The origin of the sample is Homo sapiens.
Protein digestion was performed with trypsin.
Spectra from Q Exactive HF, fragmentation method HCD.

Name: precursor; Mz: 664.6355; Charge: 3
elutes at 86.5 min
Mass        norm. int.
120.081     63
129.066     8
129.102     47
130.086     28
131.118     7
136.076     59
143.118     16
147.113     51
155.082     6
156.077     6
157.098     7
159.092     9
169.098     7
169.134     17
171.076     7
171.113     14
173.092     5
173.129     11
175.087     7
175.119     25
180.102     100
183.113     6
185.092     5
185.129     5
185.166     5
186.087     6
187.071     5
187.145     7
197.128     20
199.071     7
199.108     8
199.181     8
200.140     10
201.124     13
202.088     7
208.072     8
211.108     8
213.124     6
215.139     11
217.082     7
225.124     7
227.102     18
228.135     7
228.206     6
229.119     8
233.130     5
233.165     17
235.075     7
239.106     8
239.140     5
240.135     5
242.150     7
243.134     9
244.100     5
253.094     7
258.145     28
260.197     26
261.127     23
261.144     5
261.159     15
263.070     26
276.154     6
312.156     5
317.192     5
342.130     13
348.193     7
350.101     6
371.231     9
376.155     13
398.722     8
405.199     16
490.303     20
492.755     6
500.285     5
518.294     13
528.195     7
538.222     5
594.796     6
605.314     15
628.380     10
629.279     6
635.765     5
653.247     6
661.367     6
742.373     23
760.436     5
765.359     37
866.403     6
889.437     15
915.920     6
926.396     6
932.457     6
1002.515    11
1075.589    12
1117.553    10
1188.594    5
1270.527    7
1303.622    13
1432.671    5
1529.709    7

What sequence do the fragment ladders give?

Charge 3+ and m/z 664.6355 put the neutral mass of the precursor at 1990.885 Da.

With water plus a proton (19.018) as the starting point, the y ladder from the C-terminus reads:
y1 147.113: +128.095 = K
y2 260.197: +113.084 = L/I
y ion 605.314: +345.117 = an unassigned stretch
y ion 742.373: +137.059 = H
y ion 889.437: +147.064 = F
y ion 1002.515: +113.078 = L/I
y ion 1117.553: +115.038 = D
y ion 1188.594: +71.041 = A
y ion 1303.622: +115.028 = D
y ion 1432.671: +129.049 = E
y ion 1529.709: +97.038 = P
MH+ exceeds the last y ion by 462.18, corresponding to an unassigned stretch

b ladder, starting at 1.007 for a proton, read from the N-terminus:
b2 261.127: +260.120 = tentatively L/I + M(+15.99), or P + Y, order unknown
b3 376.155: +115.028 = D

From b 376.155, y 1529.709 and the neutral mass: 87.04 = S

That gives [260.120 Da]DSPEDADLFH[345.117 Da]LK; these steps do not settle the rest. Leu and Ile weigh the same, so both are written L.

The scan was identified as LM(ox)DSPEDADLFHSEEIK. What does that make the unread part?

260.120 = LM(ox) (calculated 260.119)
345.117 = SEE (calculated 345.117)
Total: 1990.883 Da calculated, 1990.885 Da from the precursor.

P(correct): 0.99
Peak annotations: 120.08: immonium F | 147.11: y1+ | 129.10: y1-H2O+ | 765.36: y13++ | 130.09: y1-NH3+ | 260.20: y2+ | 742.37: y6+ | 261.13: b2+ | 197.13: b2-CH4SO+ | 605.31: y5+ | 889.44: y7+ | 342.13: int PED | 376.16: b3+ | 1303.62: y11+ | 1002.52: y8+ | 1117.55: y9+ | 371.23: y3-H2O+ | 528.20: int PEDAD | 1529.71: y13+ | 492.76: y8-H2O++ | 594.80: y10++ | 350.10: int M(ox)DS | 233.13: a2+ | 312.16: b3-CH4SO+ | 1188.59: y10+ | 1432.67: y12+